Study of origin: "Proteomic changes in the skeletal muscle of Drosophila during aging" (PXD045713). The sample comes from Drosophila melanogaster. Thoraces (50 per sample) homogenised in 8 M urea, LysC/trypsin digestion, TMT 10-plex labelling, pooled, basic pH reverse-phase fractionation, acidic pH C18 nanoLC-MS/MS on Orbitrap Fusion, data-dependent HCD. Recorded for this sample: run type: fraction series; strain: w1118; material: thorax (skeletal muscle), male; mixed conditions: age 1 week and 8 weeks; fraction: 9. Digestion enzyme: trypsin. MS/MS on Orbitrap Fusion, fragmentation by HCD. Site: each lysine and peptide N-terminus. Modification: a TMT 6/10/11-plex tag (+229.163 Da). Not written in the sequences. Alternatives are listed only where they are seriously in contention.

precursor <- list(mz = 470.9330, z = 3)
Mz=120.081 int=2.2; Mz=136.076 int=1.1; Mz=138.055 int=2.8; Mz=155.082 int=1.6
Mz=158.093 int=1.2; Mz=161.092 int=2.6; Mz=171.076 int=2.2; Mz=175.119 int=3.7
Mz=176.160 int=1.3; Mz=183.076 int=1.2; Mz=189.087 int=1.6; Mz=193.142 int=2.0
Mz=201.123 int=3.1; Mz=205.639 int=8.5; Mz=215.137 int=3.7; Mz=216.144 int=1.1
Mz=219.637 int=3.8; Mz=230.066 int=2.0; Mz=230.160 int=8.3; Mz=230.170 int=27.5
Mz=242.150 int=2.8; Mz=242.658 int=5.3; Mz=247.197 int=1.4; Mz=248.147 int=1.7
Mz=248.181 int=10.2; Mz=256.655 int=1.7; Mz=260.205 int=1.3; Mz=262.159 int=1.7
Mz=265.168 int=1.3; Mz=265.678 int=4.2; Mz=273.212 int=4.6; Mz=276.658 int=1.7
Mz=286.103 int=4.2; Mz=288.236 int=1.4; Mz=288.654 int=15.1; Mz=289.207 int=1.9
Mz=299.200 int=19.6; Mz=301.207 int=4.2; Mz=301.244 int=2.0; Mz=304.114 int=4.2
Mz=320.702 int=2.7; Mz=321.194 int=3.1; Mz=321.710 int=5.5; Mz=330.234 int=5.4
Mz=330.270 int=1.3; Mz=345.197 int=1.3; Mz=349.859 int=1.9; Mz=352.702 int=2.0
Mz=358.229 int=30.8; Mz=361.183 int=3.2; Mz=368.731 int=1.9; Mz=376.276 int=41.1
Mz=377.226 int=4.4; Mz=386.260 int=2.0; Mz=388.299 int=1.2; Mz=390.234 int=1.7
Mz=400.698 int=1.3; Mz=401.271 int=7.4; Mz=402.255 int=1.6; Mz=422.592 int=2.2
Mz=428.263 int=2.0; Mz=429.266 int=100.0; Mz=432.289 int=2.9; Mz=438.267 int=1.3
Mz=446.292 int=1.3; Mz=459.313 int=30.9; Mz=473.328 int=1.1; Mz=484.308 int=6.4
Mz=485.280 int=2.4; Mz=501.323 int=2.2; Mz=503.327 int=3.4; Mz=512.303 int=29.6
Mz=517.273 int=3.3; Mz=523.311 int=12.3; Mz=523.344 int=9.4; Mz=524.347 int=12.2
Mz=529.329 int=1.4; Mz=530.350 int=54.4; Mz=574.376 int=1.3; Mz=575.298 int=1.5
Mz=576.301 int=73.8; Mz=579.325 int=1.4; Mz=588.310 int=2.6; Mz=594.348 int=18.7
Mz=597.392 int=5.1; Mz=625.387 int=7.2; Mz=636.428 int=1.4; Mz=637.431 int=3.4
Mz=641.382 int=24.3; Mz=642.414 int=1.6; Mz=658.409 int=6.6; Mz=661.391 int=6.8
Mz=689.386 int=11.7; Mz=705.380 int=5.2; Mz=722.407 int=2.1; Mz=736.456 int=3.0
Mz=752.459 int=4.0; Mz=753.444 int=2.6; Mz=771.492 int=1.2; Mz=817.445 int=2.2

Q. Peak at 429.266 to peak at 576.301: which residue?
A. The spacing of 147.035 matches methionine (M) with oxidation, whose residue mass is 147.035.

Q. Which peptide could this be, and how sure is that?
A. QAM(+15.99)LQAM(+15.99)K - confident, 99%

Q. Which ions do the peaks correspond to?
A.
230.160	y2-64^2
230.170	whole tag
242.150	internal-LQ
262.159	y2^2
330.234	a1
358.229	b1
376.276	y1
401.271	a2
429.266	b2
459.313	y2-64
512.303	b3-64
523.311	y2
530.350	y3-64
576.301	b3
594.348	y3
625.387	b4-64
658.409	y4-64
661.391	a4
689.386	b4
705.380	y4-17
722.407	y4
753.444	b5-64
771.492	y5-64
817.445	b5

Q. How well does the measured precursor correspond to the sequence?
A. Error in ppm: -0.3 (calculated m/z 470.9332).